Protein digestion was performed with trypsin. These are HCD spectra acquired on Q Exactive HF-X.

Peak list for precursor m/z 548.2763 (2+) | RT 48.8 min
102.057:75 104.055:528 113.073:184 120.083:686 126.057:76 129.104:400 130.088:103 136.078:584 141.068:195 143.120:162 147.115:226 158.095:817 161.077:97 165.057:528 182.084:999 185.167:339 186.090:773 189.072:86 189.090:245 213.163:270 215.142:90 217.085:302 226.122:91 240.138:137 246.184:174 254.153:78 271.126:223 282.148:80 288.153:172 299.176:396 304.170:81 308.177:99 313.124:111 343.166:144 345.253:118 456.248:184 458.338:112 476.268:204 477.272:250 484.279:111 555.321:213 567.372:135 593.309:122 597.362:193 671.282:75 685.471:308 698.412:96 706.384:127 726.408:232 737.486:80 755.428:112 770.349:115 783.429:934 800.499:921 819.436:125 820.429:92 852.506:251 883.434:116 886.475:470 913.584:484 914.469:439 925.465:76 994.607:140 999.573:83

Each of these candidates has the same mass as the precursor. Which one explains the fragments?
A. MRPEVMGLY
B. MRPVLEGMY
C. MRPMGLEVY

Answer: B

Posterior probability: 0.99
Annotation: 102.057 [imm E] | 104.055 [imm M] | 136.078 [imm Y] | 182.084 [y1] | 271.126 [b2-NH3] | 288.153 [b2] | 313.124 [y2] | 484.279 [b4] | 597.362 [b5] | 698.412 [a6] | 726.408 [b6] | 783.429 [b7] | 886.475 [a8] | 914.469 [b8]